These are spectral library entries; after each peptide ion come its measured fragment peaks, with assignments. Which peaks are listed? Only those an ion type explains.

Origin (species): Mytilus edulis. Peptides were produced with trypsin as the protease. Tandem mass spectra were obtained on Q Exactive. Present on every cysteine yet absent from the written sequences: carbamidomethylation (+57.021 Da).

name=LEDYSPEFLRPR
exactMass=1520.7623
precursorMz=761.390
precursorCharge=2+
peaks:
120.081, int 33 Imm-F
136.075, int 100 Imm-Y
175.118, int 31 y1
215.139, int 33 a2
243.133, int 23 b2
272.171, int 20 y2
358.160, int 30 b3
457.764, int 33 y7 2+
501.279, int 19 y8 2+
582.812, int 76 y9 2+
640.330, int 20 y10 2+
752.382, int 16 prec-H2O 2+
897.492, int 32 y7-NH3
914.520, int 33 y7
984.520, int 14 y8-NH3
1262.622, int 18 y10-NH3
$$$$
Probability: 0.99